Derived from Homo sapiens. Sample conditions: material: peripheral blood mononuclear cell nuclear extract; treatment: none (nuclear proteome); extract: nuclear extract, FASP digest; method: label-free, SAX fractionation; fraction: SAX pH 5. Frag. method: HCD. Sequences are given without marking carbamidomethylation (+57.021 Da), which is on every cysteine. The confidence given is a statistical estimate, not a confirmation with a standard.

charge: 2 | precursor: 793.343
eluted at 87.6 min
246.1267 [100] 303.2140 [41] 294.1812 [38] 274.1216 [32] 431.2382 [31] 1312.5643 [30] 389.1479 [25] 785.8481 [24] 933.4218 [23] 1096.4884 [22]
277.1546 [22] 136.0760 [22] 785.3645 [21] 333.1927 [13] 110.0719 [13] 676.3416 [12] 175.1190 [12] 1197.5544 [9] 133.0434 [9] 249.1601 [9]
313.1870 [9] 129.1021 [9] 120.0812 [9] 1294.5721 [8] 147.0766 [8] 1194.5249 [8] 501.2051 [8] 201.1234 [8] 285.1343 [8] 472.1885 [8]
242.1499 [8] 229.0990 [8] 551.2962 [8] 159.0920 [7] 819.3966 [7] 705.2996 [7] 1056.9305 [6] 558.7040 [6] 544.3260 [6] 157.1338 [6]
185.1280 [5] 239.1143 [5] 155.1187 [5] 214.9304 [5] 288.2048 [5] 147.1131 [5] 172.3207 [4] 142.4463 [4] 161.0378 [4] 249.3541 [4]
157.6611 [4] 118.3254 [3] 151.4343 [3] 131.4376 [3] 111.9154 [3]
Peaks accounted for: 246.1267 a2, 294.1812 y2, 274.1216 b2, 431.2382 y3, 1312.5643 y10, 389.1479 b3, 933.4218 y7, 1096.4884 y8, 277.1546 y2-NH3, 136.0760 immonium Y, 110.0719 immonium H, 1197.5544 y9, 133.0434 a1, 129.1021 y1-H2O, 120.0812 immonium F, 1294.5721 y10-H2O, 285.1343 int. HF, 472.1885 b4-H2O, 819.3966 y6, 544.3260 y4, 147.1131 y1
Ranking:
  CLDTYNCDLHFK, probability 0.99
Modified residues: only the fixed ones
Explained intensity: 60%
Protein: Heterogeneous nuclear ribonucleoprotein U (HNRNPU, Q00839)
Position in protein: 289-300
Observed mass: 1584.671 Da
Stretches of unproven order: C1-L2, C7-D8